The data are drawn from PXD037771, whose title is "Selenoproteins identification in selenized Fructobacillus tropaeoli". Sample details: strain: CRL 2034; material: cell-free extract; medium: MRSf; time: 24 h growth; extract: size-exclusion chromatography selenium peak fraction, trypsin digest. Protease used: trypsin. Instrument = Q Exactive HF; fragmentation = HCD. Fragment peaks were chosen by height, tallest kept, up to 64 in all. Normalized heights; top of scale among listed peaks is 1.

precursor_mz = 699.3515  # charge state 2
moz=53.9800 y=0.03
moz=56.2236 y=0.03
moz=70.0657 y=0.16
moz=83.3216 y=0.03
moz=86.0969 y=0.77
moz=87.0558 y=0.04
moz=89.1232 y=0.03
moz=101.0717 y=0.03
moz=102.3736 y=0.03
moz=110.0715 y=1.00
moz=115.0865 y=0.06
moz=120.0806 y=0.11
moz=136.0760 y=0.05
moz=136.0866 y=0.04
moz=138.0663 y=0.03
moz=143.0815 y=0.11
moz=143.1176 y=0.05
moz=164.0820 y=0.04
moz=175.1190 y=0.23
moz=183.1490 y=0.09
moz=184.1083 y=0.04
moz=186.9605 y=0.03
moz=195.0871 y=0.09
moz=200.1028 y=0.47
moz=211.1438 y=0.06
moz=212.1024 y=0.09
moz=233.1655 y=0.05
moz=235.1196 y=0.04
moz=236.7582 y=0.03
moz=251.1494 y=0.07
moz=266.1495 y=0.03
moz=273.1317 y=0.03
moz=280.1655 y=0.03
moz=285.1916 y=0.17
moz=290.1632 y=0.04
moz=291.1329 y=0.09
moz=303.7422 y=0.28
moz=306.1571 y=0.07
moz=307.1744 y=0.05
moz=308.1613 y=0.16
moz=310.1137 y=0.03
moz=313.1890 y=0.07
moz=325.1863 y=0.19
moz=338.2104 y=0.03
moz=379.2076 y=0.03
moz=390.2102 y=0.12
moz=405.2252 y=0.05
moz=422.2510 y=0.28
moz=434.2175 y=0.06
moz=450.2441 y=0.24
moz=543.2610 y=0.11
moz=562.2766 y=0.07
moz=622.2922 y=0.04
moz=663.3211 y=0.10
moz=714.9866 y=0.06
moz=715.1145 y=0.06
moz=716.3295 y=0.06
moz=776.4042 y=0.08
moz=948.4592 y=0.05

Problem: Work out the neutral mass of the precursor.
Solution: The value is 1396.688 Da, the product of (m/z − 1.00728) and 2.

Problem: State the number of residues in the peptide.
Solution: The peptide is 13 residues long.

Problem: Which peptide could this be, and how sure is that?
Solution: AAGLHGDLTQQMR
Probability: 0.99

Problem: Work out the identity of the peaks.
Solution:
| m/z | ion |
|---|---|
| 110.0715 | immonium H |
| 86.0969 | immonium L/I |
| 200.1028 | b3 |
| 422.2510 | a5 |
| 450.2441 | b5 |
| 175.1190 | y1 |
| 285.1916 | a4 |
| 543.2610 | y9^2 |
| 143.0815 | b2 |
| 663.3211 | y5 |
| 195.0871 | int(HG) |
| 776.4042 | y6 |
| 251.1494 | int(LH) |
| 562.2766 | y4 |
| 313.1890 | b4 |
| 306.1571 | y2 |
| 434.2175 | y3 |
| 115.0865 | a2 |
| 948.4592 | y8 |
| 622.2922 | b7 |
| 310.1137 | int(HGD) |
| 101.0717 | immonium Q |
| 379.2076 | int(AGLH) |

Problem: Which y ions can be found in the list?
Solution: y1, y2, y3, y4, y5, y6, y8 and y9.

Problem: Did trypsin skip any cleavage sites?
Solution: None present.

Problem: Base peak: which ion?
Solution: m/z 110.0715, ion immonium H, the immonium ion of histidine.

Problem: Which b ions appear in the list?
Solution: b2, b3, b4, b5 and b7.